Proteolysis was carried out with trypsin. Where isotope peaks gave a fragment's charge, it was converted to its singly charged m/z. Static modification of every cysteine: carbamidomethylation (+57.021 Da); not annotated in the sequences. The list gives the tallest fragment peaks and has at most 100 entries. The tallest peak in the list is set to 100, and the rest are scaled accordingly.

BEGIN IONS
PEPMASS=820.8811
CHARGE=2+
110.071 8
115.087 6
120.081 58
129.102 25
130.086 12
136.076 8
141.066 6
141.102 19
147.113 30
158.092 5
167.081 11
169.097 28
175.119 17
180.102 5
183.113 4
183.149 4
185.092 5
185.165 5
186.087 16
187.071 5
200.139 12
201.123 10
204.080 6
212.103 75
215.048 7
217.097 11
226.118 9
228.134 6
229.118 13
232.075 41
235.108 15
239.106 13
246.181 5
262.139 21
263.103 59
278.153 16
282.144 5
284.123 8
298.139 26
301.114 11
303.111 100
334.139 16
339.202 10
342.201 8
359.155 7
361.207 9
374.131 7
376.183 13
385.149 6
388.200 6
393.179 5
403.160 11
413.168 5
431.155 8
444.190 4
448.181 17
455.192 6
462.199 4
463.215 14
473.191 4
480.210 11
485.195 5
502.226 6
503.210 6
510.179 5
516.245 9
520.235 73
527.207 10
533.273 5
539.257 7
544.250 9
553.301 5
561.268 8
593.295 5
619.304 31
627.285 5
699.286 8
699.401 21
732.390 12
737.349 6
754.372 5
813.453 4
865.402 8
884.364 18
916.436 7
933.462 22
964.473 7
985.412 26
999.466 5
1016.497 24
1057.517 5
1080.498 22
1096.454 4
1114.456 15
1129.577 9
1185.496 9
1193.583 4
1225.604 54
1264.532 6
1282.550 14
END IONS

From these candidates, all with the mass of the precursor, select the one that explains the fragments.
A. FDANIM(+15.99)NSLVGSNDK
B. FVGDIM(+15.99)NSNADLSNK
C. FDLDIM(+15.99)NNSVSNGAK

FDANIM(+15.99)NSLVGSNDK, candidate A.

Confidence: near certain, 99%
Fragment assignments: 520.235 y5 | 263.103 b2 | 120.081 imm. F | 619.304 y6 | 147.113 y1 | 129.102 y1-H2O | 1016.497 y10-CH4SO | 933.462 y9 | 1080.498 y10 | 262.139 y2 | 448.181 b4 | 334.139 b3 | 235.108 a2 | 463.215 y4 | 376.183 y3 | 130.086 y1-NH3 | 732.390 y7 | 301.114 int DAN | 1129.577 y11-CH4SO | 561.268 b5 | 431.155 b4-NH3 | 359.155 y3-NH3 | 374.131 int GSND | 916.436 y9-NH3 | 502.226 y5-H2O | 503.210 y5-NH3 | 533.273 a5 | 462.199 int IM(+15.99)NS | 1193.583 y11